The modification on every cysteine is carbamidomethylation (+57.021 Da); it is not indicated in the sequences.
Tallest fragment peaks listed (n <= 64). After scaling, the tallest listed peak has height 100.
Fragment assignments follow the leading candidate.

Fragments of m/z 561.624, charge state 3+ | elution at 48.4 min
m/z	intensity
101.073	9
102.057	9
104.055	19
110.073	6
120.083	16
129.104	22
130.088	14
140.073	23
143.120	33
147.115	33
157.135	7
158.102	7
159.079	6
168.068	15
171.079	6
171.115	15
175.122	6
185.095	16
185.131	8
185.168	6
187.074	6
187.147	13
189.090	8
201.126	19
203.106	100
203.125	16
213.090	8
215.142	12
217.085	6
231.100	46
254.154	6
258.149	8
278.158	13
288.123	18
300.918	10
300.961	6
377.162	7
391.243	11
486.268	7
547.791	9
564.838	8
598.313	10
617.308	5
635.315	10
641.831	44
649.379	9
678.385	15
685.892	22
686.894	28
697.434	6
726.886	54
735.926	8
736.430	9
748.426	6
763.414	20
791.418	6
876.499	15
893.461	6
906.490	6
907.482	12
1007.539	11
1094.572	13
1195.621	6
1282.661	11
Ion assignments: 147.115 (y1 +K) | 278.158 (y2 +M) | 391.243 (y3 +L) | 635.315 (y5 +ED) | 763.414 (y6 +K) | 876.499 (y7 +I) | 1007.539 (y8 +M) | 1094.572 (y9 +S) | 547.791 (y9^2+) | 1195.621 (y10 +T) | 598.313 (y10^2+) | 1282.661 (y11 +S) | 641.831 (y11^2+) | 726.886 (y13^2+ +GI) | 231.100 (b2 +TE) | 288.123 (b3 +G) | 129.104 (y1-18) | 130.088 (y1-17) | 617.308 (y5-18) | 213.090 (b2-18) | 203.106 (a2) | 143.120 (GI-28 internal) | 159.079 (EG-28 internal) | 171.079 (ST-18 internal) | 171.115 (GI internal) | 187.074 (EG internal) | 189.090 (ST internal) | 201.126 (IS internal) | 258.149 (KE internal) | 102.057 (imm. E) | 104.055 (imm. M)
First choice: TEGISTSMIKEDLMK, confident
Modified residues: none; Molecular formula: C70H123N17O26S2; Calculated monoisotopic mass: 1681.8267 Da; Backbone bonds with an ion: 12 of 14; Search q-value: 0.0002; Protein: Glycerol-3-phosphate cytidylyltransferase (tagD, A0A1D2L505); Order not shown by the fragments: T1-E2, E11-D12

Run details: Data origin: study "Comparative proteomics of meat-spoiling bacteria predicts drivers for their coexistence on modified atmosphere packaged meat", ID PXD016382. Conditions of this sample: material: bacterial cells; medium: meat simulation medium; time: exponential growth phase. Proteolytic enzyme: trypsin. Measured on Q Exactive HF-X (HCD).